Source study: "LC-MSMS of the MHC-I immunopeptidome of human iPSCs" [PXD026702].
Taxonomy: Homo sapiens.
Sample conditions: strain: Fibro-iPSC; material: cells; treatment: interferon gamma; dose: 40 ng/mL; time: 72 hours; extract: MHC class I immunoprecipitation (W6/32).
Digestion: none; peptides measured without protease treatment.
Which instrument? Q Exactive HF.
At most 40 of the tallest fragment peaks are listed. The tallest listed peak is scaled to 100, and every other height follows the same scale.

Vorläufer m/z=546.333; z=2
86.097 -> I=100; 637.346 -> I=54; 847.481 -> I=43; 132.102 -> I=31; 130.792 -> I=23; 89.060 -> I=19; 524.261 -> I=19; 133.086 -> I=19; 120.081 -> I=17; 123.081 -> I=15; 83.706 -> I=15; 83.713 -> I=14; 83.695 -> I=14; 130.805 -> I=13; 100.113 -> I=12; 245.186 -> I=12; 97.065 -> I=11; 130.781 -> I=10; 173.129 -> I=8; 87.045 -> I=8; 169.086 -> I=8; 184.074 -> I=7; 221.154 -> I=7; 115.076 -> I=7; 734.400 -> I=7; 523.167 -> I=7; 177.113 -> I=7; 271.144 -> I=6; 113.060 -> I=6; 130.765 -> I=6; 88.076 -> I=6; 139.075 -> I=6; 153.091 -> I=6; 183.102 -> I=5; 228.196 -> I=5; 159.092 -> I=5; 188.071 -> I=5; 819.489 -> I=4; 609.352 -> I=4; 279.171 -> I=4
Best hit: SLWHLPLLL (prob. 0.99)
Chemical formula: C55H86N12O11 | Bonds covered: 5 of 8 | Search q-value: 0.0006 | Protein's organism: Homo sapiens | Neutral mass: 1090.651 Da | Order not fixed by the main ion series: S1-H4
Labelled peaks: L/I immonium at 86.097 | y1 at 132.102 | W immonium at 159.092 | a2 at 173.129 | y2 at 245.186 | b4 at 524.261 | a5 at 609.352 | b5 at 637.346 | b6 at 734.400 | a7 at 819.489 | b7 at 847.481